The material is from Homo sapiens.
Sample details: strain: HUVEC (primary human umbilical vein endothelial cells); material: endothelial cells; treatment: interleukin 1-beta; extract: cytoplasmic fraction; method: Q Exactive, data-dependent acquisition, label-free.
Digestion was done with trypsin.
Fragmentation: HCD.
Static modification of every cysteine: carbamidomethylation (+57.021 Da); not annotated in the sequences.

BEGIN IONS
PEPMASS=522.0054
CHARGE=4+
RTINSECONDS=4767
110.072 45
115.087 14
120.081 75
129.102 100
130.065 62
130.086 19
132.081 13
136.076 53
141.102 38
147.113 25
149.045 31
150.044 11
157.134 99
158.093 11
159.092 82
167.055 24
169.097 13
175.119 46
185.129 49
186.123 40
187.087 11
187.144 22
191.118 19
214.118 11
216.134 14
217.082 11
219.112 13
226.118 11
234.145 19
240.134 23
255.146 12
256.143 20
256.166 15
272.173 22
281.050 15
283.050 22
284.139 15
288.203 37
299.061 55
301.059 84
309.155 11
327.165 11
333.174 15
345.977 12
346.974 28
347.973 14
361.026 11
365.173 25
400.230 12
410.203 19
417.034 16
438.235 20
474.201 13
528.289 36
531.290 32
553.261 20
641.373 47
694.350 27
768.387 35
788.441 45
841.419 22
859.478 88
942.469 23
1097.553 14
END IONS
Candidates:
* EKSM(+15.99)PWNVDTLSKDGFSK - 0.90
Modified residues: oxidation on M4; Chemical formula: C91H141N23O31S; Monoisotopic mass: 2083.9885 Da; Error: +1.9 ppm; Matched intensity: 25%; Protein: Hsp90 co-chaperone Cdc37 (CDC37, Q16543); Residues: 109-126
Annotation:
- 120.081: F immonium
- 129.102: y1-H2O
- 130.086: y1-NH3
- 147.113: y1
- 159.092: W immonium
- 216.134: y2-H2O
- 234.145: y2
- 240.134: b2-H2O
- 327.165: b3-H2O
- 438.235: y4
- 474.201: b4-H2O
- 553.261: y5
- 768.387: y7
- 1097.553: y10